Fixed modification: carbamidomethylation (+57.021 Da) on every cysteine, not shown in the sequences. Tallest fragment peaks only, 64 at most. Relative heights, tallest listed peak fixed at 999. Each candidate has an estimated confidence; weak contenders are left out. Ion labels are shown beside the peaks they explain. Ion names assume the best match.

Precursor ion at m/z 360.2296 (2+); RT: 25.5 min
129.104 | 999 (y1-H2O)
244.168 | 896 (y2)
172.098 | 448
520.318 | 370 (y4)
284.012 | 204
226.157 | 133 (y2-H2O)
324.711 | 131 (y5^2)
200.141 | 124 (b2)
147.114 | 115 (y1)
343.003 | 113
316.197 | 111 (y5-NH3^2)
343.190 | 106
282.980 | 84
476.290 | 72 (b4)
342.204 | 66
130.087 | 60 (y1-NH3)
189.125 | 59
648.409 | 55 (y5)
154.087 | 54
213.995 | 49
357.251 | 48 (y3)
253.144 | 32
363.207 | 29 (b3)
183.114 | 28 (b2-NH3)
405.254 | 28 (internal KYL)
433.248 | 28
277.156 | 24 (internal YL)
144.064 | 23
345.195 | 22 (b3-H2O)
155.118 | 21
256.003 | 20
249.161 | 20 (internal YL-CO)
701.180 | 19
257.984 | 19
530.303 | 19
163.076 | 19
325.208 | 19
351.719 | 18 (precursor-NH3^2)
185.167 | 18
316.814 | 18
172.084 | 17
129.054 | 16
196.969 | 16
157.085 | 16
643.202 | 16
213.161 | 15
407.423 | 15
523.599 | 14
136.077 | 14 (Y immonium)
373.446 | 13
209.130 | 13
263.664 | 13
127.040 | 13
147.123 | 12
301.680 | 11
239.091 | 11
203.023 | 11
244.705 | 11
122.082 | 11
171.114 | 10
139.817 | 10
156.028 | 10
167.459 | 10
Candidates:
* AKYLPK (prob. 98%)
Chemical formula: C35H58N8O8 | Monoisotopic mass: 718.4378 Da | Error: +9.6 ppm | Explained intensity: 66% | Bonds covered: 5 of 5 | Protein match: Complex I assembly factor ACAD9, mitochondrial (ACAD9, Q9H845) | Species: Homo sapiens | Residues whose order the peaks leave open: none

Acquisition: Taxonomy: Homo sapiens. The peptides come from proteins digested with trypsin. The technique used to fragment the peptides was HCD.